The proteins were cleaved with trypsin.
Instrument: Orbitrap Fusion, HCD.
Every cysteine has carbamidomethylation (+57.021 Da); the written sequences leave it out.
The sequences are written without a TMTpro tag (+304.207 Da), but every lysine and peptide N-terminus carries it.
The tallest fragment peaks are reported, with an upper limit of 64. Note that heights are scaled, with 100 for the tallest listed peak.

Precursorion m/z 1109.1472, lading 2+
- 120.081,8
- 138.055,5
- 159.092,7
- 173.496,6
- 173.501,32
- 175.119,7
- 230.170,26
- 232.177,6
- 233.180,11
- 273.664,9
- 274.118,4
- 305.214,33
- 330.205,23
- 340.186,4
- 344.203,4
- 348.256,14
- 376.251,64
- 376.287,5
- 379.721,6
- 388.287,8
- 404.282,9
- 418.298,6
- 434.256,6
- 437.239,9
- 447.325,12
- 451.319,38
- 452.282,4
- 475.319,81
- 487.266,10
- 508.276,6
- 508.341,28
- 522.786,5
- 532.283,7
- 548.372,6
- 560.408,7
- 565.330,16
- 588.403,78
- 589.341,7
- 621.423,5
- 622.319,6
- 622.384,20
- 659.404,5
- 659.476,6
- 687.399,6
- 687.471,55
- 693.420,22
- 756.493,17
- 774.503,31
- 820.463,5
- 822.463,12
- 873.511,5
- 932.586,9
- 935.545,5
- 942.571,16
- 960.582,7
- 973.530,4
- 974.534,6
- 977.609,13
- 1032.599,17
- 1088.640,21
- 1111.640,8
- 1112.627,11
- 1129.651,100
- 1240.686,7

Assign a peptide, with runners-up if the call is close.
AVIVSWQPPLEANGK
Confidence: 0.99

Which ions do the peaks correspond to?
y1 +K = 451.32, y2 +G = 508.34, y3 +N = 622.38, y4 +A = 693.42, y5 +E = 822.46, y6 +L = 935.55, y7 +P = 1032.60, y8 +P = 1129.65, y8 2+ = 565.33, b1 +A = 376.25, b2 +V = 475.32, b3 +I = 588.40, b4 +V = 687.47, b5 +S = 774.50, b6 +W = 960.58, b7 +Q = 1088.64, y8-H2O = 1111.64, y8-NH3 = 1112.63, y9-NH3 = 1240.69, b5-H2O = 756.49, b6-H2O = 942.57, a1 = 348.26, a2 = 447.33, a3 = 560.41, a4 = 659.48, a6 = 932.59, SW internal = 274.12, PLE internal = 340.19, PPLE internal = 437.24, PPLEA internal = 508.28, PPLEAN internal = 622.32, W immonium = 159.09, tag ion = 305.21

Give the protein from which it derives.
Netrin receptor DCC (Dcc, Q63155), residues 962 to 976.

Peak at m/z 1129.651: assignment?
m/z 1129.651 is labelled y8, which refers to the last 8 residues (PPLEANGK), charge 1+.

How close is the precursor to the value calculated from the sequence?
We calculate m/z 1109.1480, so the error is -0.7 ppm.